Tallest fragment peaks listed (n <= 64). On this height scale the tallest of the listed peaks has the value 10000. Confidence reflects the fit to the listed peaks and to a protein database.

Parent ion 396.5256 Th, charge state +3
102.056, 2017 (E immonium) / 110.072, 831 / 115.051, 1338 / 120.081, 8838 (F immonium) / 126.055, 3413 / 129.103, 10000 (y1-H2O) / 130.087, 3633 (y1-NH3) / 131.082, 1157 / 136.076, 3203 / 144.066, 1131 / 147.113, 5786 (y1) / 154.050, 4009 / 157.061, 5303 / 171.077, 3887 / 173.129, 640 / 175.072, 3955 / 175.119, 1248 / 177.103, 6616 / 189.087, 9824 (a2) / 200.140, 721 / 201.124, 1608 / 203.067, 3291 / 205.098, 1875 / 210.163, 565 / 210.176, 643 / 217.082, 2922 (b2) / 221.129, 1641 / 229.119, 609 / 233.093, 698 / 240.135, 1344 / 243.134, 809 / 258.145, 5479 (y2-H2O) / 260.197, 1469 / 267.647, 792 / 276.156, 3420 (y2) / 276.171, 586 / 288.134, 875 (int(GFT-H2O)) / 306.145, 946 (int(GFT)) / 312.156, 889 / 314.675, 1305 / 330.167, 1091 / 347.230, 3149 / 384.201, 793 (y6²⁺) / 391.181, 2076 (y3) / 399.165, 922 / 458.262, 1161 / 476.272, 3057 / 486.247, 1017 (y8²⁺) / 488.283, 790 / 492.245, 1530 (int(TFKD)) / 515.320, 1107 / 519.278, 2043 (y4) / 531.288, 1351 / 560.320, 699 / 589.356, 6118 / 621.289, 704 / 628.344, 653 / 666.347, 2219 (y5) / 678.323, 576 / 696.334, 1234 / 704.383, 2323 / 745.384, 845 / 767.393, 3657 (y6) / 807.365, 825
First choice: SEGFTFKDEK (confidence 0.99)
Modified residues: none; Elemental formula: C53H78N12O19; Theoretical neutral mass: 1186.5506 Da; Mass error: +3.7 ppm; From protein: Testin-like (LOC116301241, A0A6P8IHD7); Position in protein: 355-364; Peptide ends: one end was not made by the enzyme; Order not shown by the fragments: S1-E2, G3-F4

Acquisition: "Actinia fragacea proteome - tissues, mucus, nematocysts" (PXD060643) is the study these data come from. Sample organism: Actinia fragacea. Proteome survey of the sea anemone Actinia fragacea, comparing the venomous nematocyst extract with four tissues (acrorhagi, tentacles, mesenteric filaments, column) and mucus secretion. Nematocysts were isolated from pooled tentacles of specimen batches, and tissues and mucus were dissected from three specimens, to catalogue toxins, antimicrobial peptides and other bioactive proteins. Sample conditions: extract: SDT buffer protein extract, trypsin digest. The peptides result from digestion with trypsin. Precursors were fragmented using HCD; instrument: Q Exactive HF.